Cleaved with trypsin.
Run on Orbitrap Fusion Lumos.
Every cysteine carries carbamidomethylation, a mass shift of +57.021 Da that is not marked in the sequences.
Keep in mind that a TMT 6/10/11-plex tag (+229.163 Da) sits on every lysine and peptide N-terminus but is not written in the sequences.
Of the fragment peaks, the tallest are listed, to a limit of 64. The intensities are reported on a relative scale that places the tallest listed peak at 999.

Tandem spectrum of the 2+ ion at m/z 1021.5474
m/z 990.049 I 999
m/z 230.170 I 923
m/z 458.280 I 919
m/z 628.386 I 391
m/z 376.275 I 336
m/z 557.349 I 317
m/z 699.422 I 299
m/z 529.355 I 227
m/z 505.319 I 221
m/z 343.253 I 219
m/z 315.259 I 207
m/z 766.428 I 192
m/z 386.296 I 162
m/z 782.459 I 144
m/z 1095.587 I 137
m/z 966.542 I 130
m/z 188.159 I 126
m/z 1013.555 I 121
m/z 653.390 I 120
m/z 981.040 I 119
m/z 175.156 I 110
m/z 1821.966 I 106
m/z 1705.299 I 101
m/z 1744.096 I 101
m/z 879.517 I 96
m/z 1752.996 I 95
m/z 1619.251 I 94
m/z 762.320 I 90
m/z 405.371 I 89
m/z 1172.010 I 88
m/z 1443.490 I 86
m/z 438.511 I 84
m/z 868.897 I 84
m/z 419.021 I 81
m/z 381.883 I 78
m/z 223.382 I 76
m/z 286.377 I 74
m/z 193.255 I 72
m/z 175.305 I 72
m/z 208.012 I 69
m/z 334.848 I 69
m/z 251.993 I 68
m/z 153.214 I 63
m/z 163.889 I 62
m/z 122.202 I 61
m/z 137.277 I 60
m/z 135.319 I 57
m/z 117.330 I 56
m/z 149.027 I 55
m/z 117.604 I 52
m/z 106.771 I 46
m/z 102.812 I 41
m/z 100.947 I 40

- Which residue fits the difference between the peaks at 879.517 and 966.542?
  Delta = 87.025; match: serine (S) (residue mass 87.032).

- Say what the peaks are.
  y1	376.28
y2	505.32
y4	766.43
y5	879.52
y6	966.54
y7	1095.59
b1	343.25
b2	458.28
b3	557.35
b4	628.39
b5	699.42
b6-64	782.46
a1	315.26
a3	529.36
intact tag	230.17

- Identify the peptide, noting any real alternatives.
  LDVAAM(ox)TESLNFEK
Match confidence: 99%